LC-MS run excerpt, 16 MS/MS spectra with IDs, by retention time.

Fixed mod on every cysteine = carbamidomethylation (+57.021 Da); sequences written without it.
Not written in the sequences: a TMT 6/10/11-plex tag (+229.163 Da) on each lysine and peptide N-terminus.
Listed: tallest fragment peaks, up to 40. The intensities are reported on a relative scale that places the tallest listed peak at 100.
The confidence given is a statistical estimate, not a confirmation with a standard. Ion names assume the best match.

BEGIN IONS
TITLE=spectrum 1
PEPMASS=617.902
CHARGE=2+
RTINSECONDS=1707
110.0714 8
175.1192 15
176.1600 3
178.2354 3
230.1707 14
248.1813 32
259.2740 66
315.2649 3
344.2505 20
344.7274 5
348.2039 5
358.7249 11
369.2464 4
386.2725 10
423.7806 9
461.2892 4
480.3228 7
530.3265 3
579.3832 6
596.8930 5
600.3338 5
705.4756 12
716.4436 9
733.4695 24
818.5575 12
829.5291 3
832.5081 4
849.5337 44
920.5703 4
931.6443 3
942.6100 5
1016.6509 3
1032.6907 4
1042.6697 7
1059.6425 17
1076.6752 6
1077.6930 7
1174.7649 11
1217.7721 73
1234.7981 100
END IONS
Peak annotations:
ion	m/z
y1	175.1192
y7	849.5337
b1	386.2725
b4	733.4695
b5^2+	423.7806
b6^2+	480.3228
y7-17	832.5081
b3-17	579.3832
b4-17	716.4436
b4-17^2+	358.7249
b5-17	829.5291
b6-17	942.6100
b7-18	1042.6697
a4	705.4756
precursor	1234.7981
internal-PLH	348.2039
internal-PLHI	461.2892
immonium H	110.0714
whole tag	230.1707
Match: RPLHILTR
Confidence: very strong
Theoretical neutral mass: 1233.7873 Da; Bond coverage: 5 of 7; Neutral mass: 1233.789 Da; Stretches of unproven order: P2-H4

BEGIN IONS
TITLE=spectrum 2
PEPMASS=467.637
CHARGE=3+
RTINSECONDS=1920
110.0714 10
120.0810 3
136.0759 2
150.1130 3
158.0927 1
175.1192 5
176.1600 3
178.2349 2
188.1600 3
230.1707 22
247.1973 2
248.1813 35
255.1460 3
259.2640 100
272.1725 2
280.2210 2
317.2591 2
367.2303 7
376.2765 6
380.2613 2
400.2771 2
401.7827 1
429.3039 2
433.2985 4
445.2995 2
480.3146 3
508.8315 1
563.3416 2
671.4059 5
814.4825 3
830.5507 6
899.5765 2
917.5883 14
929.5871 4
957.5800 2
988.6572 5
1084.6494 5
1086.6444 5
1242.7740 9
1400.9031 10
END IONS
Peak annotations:
ion	m/z
y1	175.1192
y2	272.1725
y8	814.4825
b3^2+	380.2613
b4	830.5507
b5	917.5883
b6^2+	508.8315
y1-17	158.0927
y2-17	255.1460
b5-18	899.5765
precursor	1400.9031
whole tag	230.1707
Match: KTAASVIPR
Confidence: strong
Theoretical neutral mass: 1399.8917 Da; Bond coverage: 7 of 8; Neutral mass: 1399.889 Da; Stretches of unproven order: T2-A3

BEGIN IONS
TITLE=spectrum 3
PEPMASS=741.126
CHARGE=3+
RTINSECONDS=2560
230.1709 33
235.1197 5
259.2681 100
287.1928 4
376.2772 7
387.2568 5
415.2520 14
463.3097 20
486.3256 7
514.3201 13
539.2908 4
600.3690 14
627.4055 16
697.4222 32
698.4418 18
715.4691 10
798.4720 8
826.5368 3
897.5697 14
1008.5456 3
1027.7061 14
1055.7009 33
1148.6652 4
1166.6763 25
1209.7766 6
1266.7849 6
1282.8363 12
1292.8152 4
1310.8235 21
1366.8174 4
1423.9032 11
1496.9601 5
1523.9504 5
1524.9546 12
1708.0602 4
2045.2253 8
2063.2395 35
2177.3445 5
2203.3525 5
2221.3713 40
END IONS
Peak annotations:
ion	m/z
y1	376.2772
y2	463.3097
y3	600.3690
y4	697.4222
y5	798.4720
y9	1166.6763
y10	1523.9504
y12	1708.0602
b1	287.1928
b2	415.2520
b3	514.3201
b4	627.4055
b5	698.4418
b6	1055.7009
b8	1209.7766
b9	1310.8235
b10	1423.9032
b11	1524.9546
y9-18	1148.6652
b9-18	1292.8152
a2	387.2568
a3	486.3256
a6	1027.7061
a9	1282.8363
a11	1496.9601
precursor	2221.3713
internal-PH	235.1197
whole tag	230.1709
Match: GQVLAKPGTITPHSK
Confidence: very strong
Theoretical neutral mass: 2220.3563 Da; Bond coverage: 13 of 14; Neutral mass: 2220.356 Da; Stretches of unproven order: P7-G8

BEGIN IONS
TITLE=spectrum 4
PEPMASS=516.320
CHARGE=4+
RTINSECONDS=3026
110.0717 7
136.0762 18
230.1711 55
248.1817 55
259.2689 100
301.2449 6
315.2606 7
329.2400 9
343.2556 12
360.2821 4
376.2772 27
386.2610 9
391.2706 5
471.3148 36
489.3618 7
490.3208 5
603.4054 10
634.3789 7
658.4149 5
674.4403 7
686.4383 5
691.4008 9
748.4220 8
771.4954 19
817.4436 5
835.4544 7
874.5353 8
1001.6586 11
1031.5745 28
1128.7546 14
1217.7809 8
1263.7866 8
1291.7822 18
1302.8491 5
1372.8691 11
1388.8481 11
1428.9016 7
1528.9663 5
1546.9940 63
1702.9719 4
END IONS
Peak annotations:
ion	m/z
y1	376.2772
y2	489.3618
y3	603.4054
y4	674.4403
y5	771.4954
y6	1128.7546
y9^2+	686.4383
y10	1428.9016
b1	343.2556
b2	471.3148
b3	634.3789
b4	691.4008
b5	748.4220
b6	835.4544
b8	1291.7822
b9	1388.8481
b6-18	817.4436
a1	315.2606
a8	1263.7866
immonium Y	136.0762
whole tag	230.1711
Match: IQYGGSVKPANIK
Confidence: very strong
Theoretical neutral mass: 2061.2555 Da; Bond coverage: 12 of 12; Neutral mass: 2061.251 Da; Stretches of unproven order: none

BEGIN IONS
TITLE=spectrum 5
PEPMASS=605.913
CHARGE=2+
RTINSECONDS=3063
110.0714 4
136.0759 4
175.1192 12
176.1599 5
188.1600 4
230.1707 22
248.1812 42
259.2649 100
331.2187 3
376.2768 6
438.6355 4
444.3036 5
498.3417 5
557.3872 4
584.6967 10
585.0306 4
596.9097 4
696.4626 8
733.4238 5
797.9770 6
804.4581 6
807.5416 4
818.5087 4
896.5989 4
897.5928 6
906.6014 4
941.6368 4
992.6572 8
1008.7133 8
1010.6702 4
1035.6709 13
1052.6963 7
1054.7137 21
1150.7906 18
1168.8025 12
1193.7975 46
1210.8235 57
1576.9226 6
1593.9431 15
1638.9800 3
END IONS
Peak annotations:
ion	m/z
y1	175.1192
y4	498.3417
b1	331.2187
b2	444.3036
b3	557.3872
b4-17	696.4626
b6-17	906.6014
precursor-18^2+	596.9097
precursor	1210.8235
whole tag	230.1707
Match: TLIRPLIR
Confidence: strong
Theoretical neutral mass: 1209.8124 Da; Bond coverage: 5 of 7; Neutral mass: 1209.811 Da; Stretches of unproven order: P5-I7

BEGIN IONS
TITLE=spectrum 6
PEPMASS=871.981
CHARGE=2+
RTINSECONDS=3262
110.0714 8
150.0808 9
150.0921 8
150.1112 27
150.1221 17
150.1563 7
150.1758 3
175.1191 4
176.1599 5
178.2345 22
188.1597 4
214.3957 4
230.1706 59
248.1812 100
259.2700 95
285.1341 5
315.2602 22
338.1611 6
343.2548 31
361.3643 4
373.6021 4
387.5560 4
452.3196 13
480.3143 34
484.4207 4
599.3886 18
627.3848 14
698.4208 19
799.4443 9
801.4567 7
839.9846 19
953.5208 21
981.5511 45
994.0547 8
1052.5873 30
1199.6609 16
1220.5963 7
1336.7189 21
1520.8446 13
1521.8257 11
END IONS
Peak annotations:
ion	m/z
y1	175.1191
y7	801.4567
b1	343.2548
b2	480.3143
b3	627.3848
b4	698.4208
y9-64	981.5511
y10-64	1052.5873
y11-64	1199.6609
y12-64	1336.7189
a1	315.2602
a2	452.3196
a3	599.3886
precursor-64^2+	839.9846
immonium H	110.0714
whole tag	230.1706
Match: IHFAPM(+15.99)AVTLNQR
Confidence: very strong
Theoretical neutral mass: 1741.9501 Da; Bond coverage: 6 of 12; Neutral mass: 1741.947 Da; Stretches of unproven order: P5-M6, A7-Q12

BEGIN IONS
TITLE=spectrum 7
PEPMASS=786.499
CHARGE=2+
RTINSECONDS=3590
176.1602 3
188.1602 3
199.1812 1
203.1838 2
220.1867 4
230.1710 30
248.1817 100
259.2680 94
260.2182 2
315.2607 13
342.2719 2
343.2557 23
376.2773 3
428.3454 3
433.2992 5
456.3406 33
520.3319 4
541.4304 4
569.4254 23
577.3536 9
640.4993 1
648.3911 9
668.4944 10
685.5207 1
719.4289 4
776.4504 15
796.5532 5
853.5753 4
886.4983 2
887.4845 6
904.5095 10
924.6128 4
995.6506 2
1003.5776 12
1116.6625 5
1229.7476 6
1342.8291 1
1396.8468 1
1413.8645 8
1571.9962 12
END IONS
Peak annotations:
ion	m/z
y1	376.2773
y2	433.2992
y3	520.3319
y4	577.3536
y5	648.3911
y6	719.4289
y7	776.4504
y8	904.5095
y9	1003.5776
y10	1116.6625
y11	1229.7476
b1	343.2557
b2	456.3406
b3	569.4254
b4	668.4944
b5	796.5532
b6	853.5753
b7	924.6128
b8	995.6506
y8-18	886.4983
y8-17	887.4845
a1	315.2607
a2	428.3454
a3	541.4304
a4	640.4993
precursor	1571.9962
whole tag	230.1710
Match: ILIVQGAAGSGK
Confidence: very strong
Theoretical neutral mass: 1570.9812 Da; Bond coverage: 11 of 11; Neutral mass: 1570.983 Da; Stretches of unproven order: none

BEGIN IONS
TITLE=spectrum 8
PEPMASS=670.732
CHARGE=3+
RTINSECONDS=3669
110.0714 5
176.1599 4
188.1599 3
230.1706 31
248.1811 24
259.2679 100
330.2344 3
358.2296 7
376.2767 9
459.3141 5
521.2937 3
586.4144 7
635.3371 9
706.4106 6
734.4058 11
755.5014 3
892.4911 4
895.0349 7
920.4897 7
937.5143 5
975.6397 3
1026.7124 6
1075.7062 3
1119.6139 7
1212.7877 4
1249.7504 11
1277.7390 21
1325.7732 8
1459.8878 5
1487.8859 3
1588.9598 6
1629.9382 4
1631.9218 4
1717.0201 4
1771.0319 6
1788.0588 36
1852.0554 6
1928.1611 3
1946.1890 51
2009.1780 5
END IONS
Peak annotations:
ion	m/z
y1	376.2767
b1	358.2296
b2	521.2937
b3	635.3371
b4	734.4058
b5	920.4897
b6	1277.7390
b8	1487.8859
y2-64	459.3141
y5-64	1026.7124
y6-64	1212.7877
y9-64	1588.9598
a1	330.2344
a4	706.4106
a5	892.4911
a6	1249.7504
a8	1459.8878
whole tag	230.1706
Match: QYNVWKPLM(+15.99)K
Confidence: very strong
Theoretical neutral mass: 2009.1741 Da; Bond coverage: 8 of 9; Neutral mass: 2009.174 Da; Stretches of unproven order: P7-L8

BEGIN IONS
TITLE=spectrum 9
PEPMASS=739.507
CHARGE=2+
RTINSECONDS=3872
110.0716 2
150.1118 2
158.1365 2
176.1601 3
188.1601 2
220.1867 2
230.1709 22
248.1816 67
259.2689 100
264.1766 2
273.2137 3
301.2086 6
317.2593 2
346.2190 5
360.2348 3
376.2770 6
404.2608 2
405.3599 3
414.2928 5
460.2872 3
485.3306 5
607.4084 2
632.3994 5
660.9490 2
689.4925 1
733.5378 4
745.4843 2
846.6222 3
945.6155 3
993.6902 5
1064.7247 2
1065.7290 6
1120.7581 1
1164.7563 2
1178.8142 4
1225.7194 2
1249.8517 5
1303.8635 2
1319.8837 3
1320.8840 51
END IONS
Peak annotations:
ion	m/z
y1	376.2770
y2	733.5378
y3	846.6222
y4	993.6902
y5	1064.7247
b1	301.2086
b2	414.2928
b3	485.3306
b4	632.3994
b5	745.4843
a1	273.2137
whole tag	230.1709
Match: ALAFLKK
Confidence: strong
Theoretical neutral mass: 1477.0001 Da; Bond coverage: 6 of 6; Neutral mass: 1476.999 Da; Stretches of unproven order: none

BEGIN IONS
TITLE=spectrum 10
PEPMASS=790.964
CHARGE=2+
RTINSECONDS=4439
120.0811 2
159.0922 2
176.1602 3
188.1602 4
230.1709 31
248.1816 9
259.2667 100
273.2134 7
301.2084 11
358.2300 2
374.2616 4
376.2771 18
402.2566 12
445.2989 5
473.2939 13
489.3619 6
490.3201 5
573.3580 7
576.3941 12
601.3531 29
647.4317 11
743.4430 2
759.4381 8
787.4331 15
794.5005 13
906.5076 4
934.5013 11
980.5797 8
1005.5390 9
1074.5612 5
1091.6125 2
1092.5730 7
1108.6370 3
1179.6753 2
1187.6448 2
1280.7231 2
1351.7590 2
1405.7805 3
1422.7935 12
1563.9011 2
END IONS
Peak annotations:
ion	m/z
y1	376.2771
y2	489.3619
y3	576.3941
y4	647.4317
y5	794.5005
y6	980.5797
y7	1108.6370
y8	1179.6753
y9	1280.7231
b1	301.2084
b2	402.2566
b3	473.2939
b4	601.3531
b5	787.4331
b6	934.5013
b7	1005.5390
b8	1092.5730
y7-17	1091.6125
b8-18	1074.5612
b9-18	1187.6448
a1	273.2134
a2	374.2616
a3	445.2989
a4	573.3580
a5	759.4381
a6	906.5076
immonium F	120.0811
immonium W	159.0922
whole tag	230.1709
Match: ATAQWFASIK
Confidence: very strong
Theoretical neutral mass: 1579.9128 Da; Bond coverage: 9 of 9; Neutral mass: 1579.913 Da; Stretches of unproven order: none

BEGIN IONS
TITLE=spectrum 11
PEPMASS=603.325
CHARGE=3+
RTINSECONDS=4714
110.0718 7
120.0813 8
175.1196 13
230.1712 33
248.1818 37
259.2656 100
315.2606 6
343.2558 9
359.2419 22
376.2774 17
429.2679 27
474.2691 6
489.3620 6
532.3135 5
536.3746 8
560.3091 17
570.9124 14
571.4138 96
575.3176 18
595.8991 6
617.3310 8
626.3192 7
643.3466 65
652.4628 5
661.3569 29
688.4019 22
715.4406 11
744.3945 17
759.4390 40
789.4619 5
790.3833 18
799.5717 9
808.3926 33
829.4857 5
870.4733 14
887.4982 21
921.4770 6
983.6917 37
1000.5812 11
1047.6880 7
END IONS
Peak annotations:
ion	m/z
y1	175.1196
y3	359.2419
y4	474.2691
y5	575.3176
y6	688.4019
y7	759.4390
y8	887.4982
y9	1000.5812
b2	429.2679
b3	560.3091
b4	661.3569
b5	808.3926
b6	921.4770
y8-17	870.4733
b4-18	643.3466
b5-64	744.3945
b5-18	790.3833
a3	532.3135
whole tag	230.1712
Match: AQMTM(+15.99)IQAITDALR
Confidence: very strong
Theoretical neutral mass: 1806.9535 Da; Bond coverage: 11 of 13; Neutral mass: 1806.953 Da; Stretches of unproven order: A1-Q2, A12-L13

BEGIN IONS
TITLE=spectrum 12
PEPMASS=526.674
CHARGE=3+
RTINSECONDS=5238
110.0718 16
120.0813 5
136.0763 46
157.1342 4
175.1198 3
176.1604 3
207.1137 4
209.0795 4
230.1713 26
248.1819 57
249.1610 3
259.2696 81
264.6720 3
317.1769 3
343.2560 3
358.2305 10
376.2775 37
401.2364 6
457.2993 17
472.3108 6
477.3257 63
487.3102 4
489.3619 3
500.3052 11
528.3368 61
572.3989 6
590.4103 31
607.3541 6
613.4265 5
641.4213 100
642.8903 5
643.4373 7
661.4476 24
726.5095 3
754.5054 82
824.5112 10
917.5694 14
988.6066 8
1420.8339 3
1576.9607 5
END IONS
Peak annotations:
ion	m/z
y1	376.2775
y2	477.3257
y3	590.4103
y4	661.4476
y5	824.5112
b1	358.2305
b2	457.2993
b3	528.3368
b4	641.4213
b5	754.5054
b6	917.5694
b7	988.6066
y3-18	572.3989
y4-18	643.4373
a4	613.4265
a5	726.5095
immonium Y	136.0763
whole tag	230.1713
Match: QVAILYALTK
Confidence: very strong
Theoretical neutral mass: 1576.9958 Da; Bond coverage: 9 of 9; Neutral mass: 1577.000 Da; Stretches of unproven order: none

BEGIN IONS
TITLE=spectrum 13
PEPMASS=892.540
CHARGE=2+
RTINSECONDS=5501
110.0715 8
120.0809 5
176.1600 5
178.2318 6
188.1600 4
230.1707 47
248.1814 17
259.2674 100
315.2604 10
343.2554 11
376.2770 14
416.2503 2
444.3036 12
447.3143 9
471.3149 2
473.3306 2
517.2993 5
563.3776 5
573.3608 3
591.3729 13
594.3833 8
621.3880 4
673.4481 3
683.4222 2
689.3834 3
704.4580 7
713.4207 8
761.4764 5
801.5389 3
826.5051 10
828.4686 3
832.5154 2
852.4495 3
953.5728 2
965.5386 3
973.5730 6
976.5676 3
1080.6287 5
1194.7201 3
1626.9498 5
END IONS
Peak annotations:
ion	m/z
y1	376.2770
y2	447.3143
y3	594.3833
y9	1080.6287
b1	343.2554
b2	444.3036
b3	591.3729
b4	704.4580
b5	761.4764
b6	832.5154
b8	976.5676
b3-18	573.3608
a1	315.2604
a3	563.3776
immonium F	120.0809
whole tag	230.1707
Match: ITFIGAGSTIFAK
Confidence: very strong
Theoretical neutral mass: 1783.0650 Da; Bond coverage: 10 of 12; Neutral mass: 1783.065 Da; Stretches of unproven order: G7-S8, T9-I10

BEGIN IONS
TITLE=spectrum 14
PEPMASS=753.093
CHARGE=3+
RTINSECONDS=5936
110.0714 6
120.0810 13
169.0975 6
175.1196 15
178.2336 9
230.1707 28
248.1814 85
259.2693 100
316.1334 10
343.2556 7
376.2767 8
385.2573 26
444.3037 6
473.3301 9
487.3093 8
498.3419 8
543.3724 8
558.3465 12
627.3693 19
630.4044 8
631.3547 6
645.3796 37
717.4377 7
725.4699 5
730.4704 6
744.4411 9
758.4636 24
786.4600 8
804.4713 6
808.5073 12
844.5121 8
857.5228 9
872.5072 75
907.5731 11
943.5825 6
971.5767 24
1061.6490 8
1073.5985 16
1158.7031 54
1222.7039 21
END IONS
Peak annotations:
ion	m/z
y1	175.1196
y3	385.2573
y4	498.3419
y6	725.4699
b1	343.2556
b3	487.3093
b4	558.3465
b5	645.3796
b6	758.4636
b7	872.5072
b8	971.5767
y7-64	808.5073
y8-64	907.5731
y11-64	1222.7039
b5-18	627.3693
a6	730.4704
a7	844.5121
a8	943.5825
internal-PAM(+15.99)	316.1334
whole tag	230.1707
Match: IGSASLNVPAM(+15.99)VM(+15.99)NLLPLR
Confidence: very strong
Theoretical neutral mass: 2256.2537 Da; Bond coverage: 11 of 18; Neutral mass: 2256.257 Da; Stretches of unproven order: G2-S3, P9-M13, N14-L15, P17-L18

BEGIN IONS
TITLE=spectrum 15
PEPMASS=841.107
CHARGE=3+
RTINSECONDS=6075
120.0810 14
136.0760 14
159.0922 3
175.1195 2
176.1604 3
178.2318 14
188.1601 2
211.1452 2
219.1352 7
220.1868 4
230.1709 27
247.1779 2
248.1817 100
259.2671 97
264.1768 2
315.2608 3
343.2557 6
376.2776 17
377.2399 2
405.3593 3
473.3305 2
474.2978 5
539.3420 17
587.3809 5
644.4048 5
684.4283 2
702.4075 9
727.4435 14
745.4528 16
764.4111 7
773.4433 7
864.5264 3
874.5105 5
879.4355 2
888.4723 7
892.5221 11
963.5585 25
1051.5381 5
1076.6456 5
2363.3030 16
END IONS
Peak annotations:
ion	m/z
y1	376.2776
y2	539.3420
y3	702.4075
y4	773.4433
y5	888.4723
y6	1051.5381
b1	343.2557
b2	474.2978
b3	587.3809
b4	644.4048
b5	745.4528
b6	892.5221
b7	963.5585
b8	1076.6456
b5-18	727.4435
b6-18	874.5105
a1	315.2608
a6	864.5264
immonium F	120.0810
immonium Y	136.0760
whole tag	230.1709
Match: IMLGTFALSSGYYDAYYK
Confidence: very strong
Theoretical neutral mass: 2520.3016 Da; Bond coverage: 14 of 17; Neutral mass: 2520.299 Da; Stretches of unproven order: S9-Y12

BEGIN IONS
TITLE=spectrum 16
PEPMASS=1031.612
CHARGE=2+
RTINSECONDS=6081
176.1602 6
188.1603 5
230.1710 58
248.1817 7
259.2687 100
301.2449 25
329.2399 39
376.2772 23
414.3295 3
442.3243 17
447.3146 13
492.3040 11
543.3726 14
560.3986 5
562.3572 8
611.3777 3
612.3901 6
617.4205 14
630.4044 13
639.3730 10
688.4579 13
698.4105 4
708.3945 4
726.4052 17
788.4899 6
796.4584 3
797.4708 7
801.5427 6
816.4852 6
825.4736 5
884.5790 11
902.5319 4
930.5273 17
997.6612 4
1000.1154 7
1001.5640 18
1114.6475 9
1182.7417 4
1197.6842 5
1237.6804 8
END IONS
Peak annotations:
ion	m/z
y1	376.2772
y2	447.3146
y3	560.3986
y4	617.4205
y5	688.4579
y6	801.5427
b1	329.2399
b2	442.3243
b3	543.3726
b4	630.4044
b5	816.4852
b6	930.5273
b7	1001.5640
b8	1114.6475
y7-64	884.5790
y8-64	997.6612
y10-64	1182.7417
b4-18	612.3901
b9-64	1197.6842
a1	301.2449
a2	414.3295
a5	788.4899
a6	902.5319
whole tag	230.1710
Match: VLTSWNALM(+15.99)IAGLAK
Confidence: very strong
Theoretical neutral mass: 2061.2062 Da; Bond coverage: 14 of 14; Neutral mass: 2061.209 Da; Stretches of unproven order: none

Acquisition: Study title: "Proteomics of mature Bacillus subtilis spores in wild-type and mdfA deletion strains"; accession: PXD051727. Organism of origin: Bacillus subtilis PY79. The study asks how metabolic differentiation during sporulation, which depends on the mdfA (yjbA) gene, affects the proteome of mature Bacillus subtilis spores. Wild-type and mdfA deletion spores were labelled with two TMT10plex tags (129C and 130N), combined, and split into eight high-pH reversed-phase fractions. Recorded for this sample: strain: PY79; material: mature spores; extract: high pH reversed-phase peptide fraction; fraction: 8. Proteins were proteolysed with trypsin. Analysis was carried out on Orbitrap Fusion.